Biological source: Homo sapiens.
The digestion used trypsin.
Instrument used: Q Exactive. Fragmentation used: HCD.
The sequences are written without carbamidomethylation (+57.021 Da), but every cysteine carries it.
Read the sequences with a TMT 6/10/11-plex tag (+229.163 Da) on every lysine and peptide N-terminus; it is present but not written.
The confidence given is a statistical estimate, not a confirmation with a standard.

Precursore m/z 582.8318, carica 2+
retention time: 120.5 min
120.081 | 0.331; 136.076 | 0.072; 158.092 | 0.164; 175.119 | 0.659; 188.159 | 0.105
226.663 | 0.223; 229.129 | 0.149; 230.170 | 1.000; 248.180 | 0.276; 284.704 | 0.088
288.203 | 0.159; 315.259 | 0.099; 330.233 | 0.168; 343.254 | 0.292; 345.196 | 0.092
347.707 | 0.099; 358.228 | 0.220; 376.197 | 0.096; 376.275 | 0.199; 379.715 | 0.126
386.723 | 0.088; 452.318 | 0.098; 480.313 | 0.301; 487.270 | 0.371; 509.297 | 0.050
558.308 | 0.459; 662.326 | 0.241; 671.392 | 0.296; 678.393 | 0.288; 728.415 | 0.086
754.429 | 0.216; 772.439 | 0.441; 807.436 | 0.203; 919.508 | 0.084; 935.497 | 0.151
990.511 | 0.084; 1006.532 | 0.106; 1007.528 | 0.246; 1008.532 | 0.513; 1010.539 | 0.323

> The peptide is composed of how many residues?
Its length is 8 residues.

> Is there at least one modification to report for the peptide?
No modification to report.

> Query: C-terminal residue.
Arginine (R).

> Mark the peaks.
tag ion (230.17), y1 (175.12), b3 (558.31), b5 (772.44), b2 (487.27), F immonium (120.08), b4 (671.39), y6 (678.39), b1 (358.23), b5-H2O (754.43), y7 (807.44), a1 (330.23), y1-NH3 (158.09), y2-NH3 (229.13), y3-NH3 (376.20), b6 (919.51)

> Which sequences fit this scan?
QEALTFAR, 99%